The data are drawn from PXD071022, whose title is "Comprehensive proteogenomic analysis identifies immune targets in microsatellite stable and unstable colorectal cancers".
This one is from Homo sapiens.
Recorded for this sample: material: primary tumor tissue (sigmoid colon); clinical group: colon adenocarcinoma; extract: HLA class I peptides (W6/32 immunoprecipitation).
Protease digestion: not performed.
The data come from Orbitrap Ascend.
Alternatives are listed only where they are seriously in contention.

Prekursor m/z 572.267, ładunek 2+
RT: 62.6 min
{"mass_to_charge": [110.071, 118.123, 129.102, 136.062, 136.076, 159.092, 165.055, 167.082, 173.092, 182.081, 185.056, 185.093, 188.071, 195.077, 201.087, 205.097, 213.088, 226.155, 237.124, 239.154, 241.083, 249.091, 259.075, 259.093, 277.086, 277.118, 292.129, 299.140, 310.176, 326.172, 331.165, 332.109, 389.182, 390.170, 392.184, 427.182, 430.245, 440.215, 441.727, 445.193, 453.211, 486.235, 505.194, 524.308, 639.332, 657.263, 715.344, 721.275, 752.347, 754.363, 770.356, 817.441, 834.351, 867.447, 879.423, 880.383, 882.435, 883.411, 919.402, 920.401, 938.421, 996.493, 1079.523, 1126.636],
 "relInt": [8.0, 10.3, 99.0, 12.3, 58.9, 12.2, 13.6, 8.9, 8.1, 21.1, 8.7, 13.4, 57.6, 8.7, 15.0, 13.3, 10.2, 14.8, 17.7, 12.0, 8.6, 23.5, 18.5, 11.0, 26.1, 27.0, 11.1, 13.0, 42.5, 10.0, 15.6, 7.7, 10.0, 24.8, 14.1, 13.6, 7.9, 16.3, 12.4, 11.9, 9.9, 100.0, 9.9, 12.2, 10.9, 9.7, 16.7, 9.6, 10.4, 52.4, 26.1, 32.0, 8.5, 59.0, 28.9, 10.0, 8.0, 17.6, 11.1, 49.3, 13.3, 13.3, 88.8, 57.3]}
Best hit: M[Oxidation]ELDDTLKY [very high, 99%]
Mods: oxidation on M1; Elemental formula: C49H78N10O19S; Monoisotopic mass: 1142.5165 Da; Explained intensity: 32%; Backbone bonds with an ion: 8 of 8; Residues whose order the peaks leave open: none
Labelled peaks:
867.447: y_7
136.076: imm. Y
754.363: y_6
310.176: y_2
277.086: b_2
770.356: b_7-64
390.170: b_3
249.091: a_2
182.081: y_1
259.075: b_2-18
996.493: y_8
524.308: y_4
445.193: int. LDDT
639.332: y_5
213.088: b_2-64
326.172: b_3-64
505.194: b_4
721.275: b_6
834.351: b_7
332.109: int. DDT